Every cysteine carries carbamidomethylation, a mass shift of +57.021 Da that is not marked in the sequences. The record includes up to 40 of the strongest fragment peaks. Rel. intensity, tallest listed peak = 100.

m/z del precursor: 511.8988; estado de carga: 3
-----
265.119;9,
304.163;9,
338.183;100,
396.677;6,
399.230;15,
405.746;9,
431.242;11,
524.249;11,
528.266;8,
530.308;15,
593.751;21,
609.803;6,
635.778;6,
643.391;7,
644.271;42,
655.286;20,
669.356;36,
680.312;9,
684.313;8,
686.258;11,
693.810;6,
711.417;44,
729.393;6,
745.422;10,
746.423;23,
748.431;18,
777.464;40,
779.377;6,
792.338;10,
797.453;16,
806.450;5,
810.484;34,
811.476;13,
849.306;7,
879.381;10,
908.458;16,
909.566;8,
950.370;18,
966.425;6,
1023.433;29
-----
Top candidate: FVTYGSSHMADYR
Assignment confidence: secure
Calculated monoisotopic mass: 1532.6718 Da; Bond coverage: 10 of 12; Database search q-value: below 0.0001; From protein: UDP-N-acetylmuramate--L-alanine ligase (murC, Q1D0T1); Protein's organism: Myxococcus xanthus; Order not fixed by the main ion series: A10-D11, Y12-R13
Assigned peaks: y2 338.183, y6++ 396.677, y4 524.249, y10++ 593.751, y11++ 644.271, y5 655.286, y12++ 693.810, y6 792.338, y7 879.381, y8 966.425, y9 1023.433

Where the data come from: The sample under study is from Myxococcus xanthus DK 1622. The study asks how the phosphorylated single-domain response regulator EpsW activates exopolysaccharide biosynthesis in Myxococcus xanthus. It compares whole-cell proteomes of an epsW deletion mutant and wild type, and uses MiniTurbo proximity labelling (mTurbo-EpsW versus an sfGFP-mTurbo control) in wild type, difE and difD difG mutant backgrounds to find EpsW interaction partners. Experimental condition: strain: DK1622 background; material: cells. Protease: trypsin. Note that the data were acquired on Orbitrap Exploris 480 with HCD fragmentation.